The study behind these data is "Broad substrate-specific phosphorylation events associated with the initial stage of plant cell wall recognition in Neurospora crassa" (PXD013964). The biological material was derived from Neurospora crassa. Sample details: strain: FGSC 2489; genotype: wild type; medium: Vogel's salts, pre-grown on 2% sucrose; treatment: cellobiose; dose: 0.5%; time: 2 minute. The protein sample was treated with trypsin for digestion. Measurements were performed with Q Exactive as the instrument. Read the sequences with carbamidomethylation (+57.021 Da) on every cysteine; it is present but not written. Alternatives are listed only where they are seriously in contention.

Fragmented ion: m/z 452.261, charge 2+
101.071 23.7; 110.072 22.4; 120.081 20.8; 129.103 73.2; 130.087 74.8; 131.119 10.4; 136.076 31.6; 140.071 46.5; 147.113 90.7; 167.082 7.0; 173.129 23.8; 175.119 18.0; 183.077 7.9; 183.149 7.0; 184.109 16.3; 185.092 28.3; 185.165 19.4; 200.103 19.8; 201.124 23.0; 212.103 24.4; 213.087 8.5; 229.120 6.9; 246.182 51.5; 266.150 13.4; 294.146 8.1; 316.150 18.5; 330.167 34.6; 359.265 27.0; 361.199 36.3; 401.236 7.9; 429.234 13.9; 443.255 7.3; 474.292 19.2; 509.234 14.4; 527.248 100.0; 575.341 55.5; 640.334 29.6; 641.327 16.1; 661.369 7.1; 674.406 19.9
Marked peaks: a1 = 101.071; y1-18 = 129.103; y1-17 = 130.087; y1 = 147.113; internal TV-28 = 173.129; internal TV = 201.124; b2-18 = 212.103; b2-17 = 213.087; internal DI = 229.120; y2 = 246.182; internal VTD = 316.150; internal TDI = 330.167; y3 = 359.265; internal VTDI = 429.234; parent-18(2+) = 443.255; y4 = 474.292; b5-18 = 527.248; y5 = 575.341; b6-18 = 640.334; y6 = 674.406
Rank 1: QTVTDIVK
Match confidence: 0.99
Modified residues: none
Molecular formula: C39H70N10O14
Intensity explained: 67%
Bond coverage: 6 of 7
Source protein: assimilatory sulfite reductase (NADPH) (cys-2, Q7RZE3)
Location: 963-970
Protein's organism: Neurospora crassa